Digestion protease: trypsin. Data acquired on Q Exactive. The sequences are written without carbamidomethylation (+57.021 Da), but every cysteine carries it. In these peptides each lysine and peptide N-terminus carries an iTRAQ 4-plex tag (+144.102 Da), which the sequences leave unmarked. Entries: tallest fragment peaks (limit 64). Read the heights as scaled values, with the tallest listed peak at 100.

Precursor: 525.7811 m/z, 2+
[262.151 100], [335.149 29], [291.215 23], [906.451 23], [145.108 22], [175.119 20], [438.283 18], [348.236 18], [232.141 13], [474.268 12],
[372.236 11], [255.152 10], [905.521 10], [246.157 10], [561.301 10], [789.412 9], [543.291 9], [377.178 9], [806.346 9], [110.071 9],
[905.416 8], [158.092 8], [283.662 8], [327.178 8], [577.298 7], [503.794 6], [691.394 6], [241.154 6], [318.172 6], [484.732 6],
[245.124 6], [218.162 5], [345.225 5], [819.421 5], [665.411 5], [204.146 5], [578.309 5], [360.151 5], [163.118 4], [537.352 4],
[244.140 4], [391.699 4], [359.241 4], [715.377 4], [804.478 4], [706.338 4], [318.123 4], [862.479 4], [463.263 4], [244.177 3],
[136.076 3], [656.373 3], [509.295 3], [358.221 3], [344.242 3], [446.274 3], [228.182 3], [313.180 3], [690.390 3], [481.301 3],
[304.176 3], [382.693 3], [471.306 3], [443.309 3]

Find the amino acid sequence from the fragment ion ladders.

Neutral precursor mass: 1049.548 Da, from m/z 525.7811 at charge 2+.

y ions read from the C-terminal end; the starting point is water plus a proton (19.018):
y1 175.119: +156.101 = R
y2 262.151: +87.032 = S
y3 377.178: +115.027 = perhaps D
y5 577.298: +200.120 = a gap, perhaps L/I + S, or T + V
y6 706.338: +129.040 = E
y7 819.421: +113.083 = L/I
Step from the final y ion to the whole peptide (MH+): 231.13 = S with the terminal +144.10

b ions, from the N-terminus, starting at a proton (1.007):
b1 232.141: +231.134 = S with the terminal +144.10
b2 345.225: +113.084 = L/I
b3 474.268: +129.043 = E
b4 561.301: +87.033 = S
b6 789.412: +228.111 = a gap, perhaps D + L/I, or E + V, or M + P
End of the b ladder to MH+ - H2O: 243.13 = a gap, perhaps R + S

The complement of y 377.178 lies 113.08 from b 561.301: L/I

Combined: SLESL<gap 115.027>SR. These steps give only the mass of each gap. Mass does not tell L from I, so L stands for either.

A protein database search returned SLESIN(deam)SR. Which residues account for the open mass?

115.027 = N(deam) (calculated 115.027)
Its calculated mass is 1049.547 Da, and the precursor gives 1049.548.

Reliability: 0.99
Assignments: 145.108 is tag ion, 158.092 is y1-NH3, 175.119 is y1, 204.146 is a1, 232.141 is b1, 244.140 is y2-H2O, 245.124 is y2-NH3, 262.151 is y2, 345.225 is b2, 360.151 is y3-NH3, 377.178 is y3, 446.274 is a3, 474.268 is b3, 543.291 is b4-H2O, 561.301 is b4, 577.298 is y5, 656.373 is b5-H2O, 706.338 is y6, 789.412 is b6, 819.421 is y7